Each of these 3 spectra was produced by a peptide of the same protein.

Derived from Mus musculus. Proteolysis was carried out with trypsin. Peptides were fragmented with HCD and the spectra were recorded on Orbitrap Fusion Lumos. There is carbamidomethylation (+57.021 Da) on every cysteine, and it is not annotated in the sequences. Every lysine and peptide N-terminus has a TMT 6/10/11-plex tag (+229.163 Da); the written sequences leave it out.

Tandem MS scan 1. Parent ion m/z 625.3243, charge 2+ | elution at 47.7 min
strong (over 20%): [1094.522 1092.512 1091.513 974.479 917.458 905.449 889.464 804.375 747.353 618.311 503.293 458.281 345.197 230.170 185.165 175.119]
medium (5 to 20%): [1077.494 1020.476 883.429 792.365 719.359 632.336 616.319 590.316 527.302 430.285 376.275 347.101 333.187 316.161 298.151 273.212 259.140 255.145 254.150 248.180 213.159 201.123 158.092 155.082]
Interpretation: DLCEGIGTR, very high, 99%
Peak identities: y1+ (175.12), y3+ (333.19), y5+ (503.29), y6+ (632.34), y7+ (792.37), y8+ (905.45), b1+ (345.20), b2+ (458.28), b3+ (618.31), b4+ (747.35), b5+ (804.38), b6+ (917.46), b7+ (974.48), y1-NH3+ (158.09), y2-NH3+ (259.14), y3-NH3+ (316.16), a2+ (430.29), a3+ (590.32), a4+ (719.36), a6+ (889.46), parent-H2O++ (616.32), int. CEG (347.10), whole tag (230.17)

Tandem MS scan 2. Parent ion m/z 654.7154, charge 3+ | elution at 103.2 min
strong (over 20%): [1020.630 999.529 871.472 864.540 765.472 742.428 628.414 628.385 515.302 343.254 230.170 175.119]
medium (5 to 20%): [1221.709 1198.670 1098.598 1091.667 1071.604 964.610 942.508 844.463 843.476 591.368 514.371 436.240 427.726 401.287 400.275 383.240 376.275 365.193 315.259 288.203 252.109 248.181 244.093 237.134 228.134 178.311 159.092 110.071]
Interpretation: LGDLNEAGVVHNLLIR, very high, 99%
Peak identities: y1+ (175.12), y2+ (288.20), y3+ (401.29), y4+ (514.37), y5+ (628.41), y6+ (765.47), y6++ (383.24), y7+ (864.54), y9+ (1020.63), y10+ (1091.67), b1+ (343.25), b2+ (400.28), b3+ (515.30), b4+ (628.39), b5+ (742.43), b6+ (871.47), b7+ (942.51), b8+ (999.53), b9+ (1098.60), a1+ (315.26), a6+ (843.48), int. LN (228.13), int. VH (237.13), int. NE (244.09), int. HN (252.11), int. HNL (365.19), imm. H (110.07), whole tag (230.17)

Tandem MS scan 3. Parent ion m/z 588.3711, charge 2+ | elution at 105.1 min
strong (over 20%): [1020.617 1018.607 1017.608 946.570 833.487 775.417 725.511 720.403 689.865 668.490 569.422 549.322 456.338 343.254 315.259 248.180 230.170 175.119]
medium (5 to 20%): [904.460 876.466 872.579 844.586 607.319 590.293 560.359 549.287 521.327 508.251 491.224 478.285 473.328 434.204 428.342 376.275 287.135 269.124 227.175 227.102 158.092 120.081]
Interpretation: LILVGFER, very high, 99%
Peak identities: y1+ (175.12), y4+ (508.25), y5+ (607.32), y6+ (720.40), y7+ (833.49), b1+ (343.25), b2+ (456.34), b3+ (569.42), b4+ (668.49), b5+ (725.51), b6+ (872.58), y1-NH3+ (158.09), y2-NH3+ (287.14), y3-NH3+ (434.20), y4-NH3+ (491.22), y5-NH3+ (590.29), a1+ (315.26), a2+ (428.34), a6+ (844.59), int. IL (227.18), imm. F (120.08), whole tag (230.17)

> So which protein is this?
Unconventional myosin-VIIb (Myo7b, Q99MZ6).